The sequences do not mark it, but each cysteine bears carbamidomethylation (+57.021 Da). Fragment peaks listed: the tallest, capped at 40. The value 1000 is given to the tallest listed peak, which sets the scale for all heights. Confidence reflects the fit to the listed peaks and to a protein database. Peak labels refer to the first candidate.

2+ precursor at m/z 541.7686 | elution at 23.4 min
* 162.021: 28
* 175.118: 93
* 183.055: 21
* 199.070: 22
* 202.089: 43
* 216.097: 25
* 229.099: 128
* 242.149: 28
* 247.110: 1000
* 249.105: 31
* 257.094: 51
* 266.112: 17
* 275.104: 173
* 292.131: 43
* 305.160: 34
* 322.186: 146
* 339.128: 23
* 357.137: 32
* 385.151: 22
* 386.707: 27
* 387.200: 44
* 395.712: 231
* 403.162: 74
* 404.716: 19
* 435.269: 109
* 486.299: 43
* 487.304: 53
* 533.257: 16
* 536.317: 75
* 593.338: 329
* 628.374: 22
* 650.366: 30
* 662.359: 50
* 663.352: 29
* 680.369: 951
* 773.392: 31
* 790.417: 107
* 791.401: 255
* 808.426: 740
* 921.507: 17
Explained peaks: y1+ (175.12) | y2+ (322.19) | y3+ (435.27) | y4+ (536.32) | y5+ (593.34) | y6+ (680.37) | y7+ (808.43) | y7++ (404.72) | y8+ (921.51) | y2-NH3+ (305.16) | y6-H2O+ (662.36) | y7-H2O+ (790.42) | y7-NH3+ (791.40) | y7-H2O++ (395.71) | b3-NH3+ (385.15) | internal QS (216.10) | internal LQ (242.15)
First choice: CLQSGTLFR isolated at M+1
Conf.: 85%
Modified residues: only the fixed ones; Calculated monoisotopic mass: 1080.5386 Da; Explained intensity: 62%; Protein's organism: Homo sapiens; Stretches of unproven order: none

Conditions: The sample was obtained from Homo sapiens. Recorded for this sample: run type: fraction series; strain: Jurkat; material: cell lysate; extract: ubiquitinated peptides (COFRADIC enrichment); method: Q Exactive. Proteins were cut into peptides with trypsin. Note that fragmentation was by HCD.